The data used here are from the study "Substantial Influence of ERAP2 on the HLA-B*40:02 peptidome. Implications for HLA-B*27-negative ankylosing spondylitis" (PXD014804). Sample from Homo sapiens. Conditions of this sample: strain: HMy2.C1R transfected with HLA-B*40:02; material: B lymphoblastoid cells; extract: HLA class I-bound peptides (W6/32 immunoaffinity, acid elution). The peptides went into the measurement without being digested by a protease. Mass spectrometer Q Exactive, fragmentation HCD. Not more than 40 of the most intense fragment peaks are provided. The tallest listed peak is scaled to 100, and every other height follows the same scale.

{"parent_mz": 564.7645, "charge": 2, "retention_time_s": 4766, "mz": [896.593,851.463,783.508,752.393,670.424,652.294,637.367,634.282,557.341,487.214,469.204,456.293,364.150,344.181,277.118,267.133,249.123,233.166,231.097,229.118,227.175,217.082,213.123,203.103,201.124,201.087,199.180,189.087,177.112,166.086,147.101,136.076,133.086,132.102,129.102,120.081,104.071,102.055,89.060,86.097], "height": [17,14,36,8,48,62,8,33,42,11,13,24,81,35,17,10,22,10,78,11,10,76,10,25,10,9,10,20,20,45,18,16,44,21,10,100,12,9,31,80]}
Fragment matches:
166.086 → y1
267.133 → y2
652.294 → y7
217.082 → b2
364.150 → b3
249.123 → y2-H2O
634.282 → y7-H2O
189.087 → a2
277.118 → internal EF
487.214 → internal PSSGGT
86.097 → immonium L/I
102.055 → immonium E
120.081 → immonium F
Leading candidate: SEFLPSSGGTF - firm
Modified residues: none; Elemental formula: C51H73N11O18; Calculated mass: 1127.5135 Da; Precursor error: +0.8 ppm; Residues the ladder does not order: S1-E2, P5-G9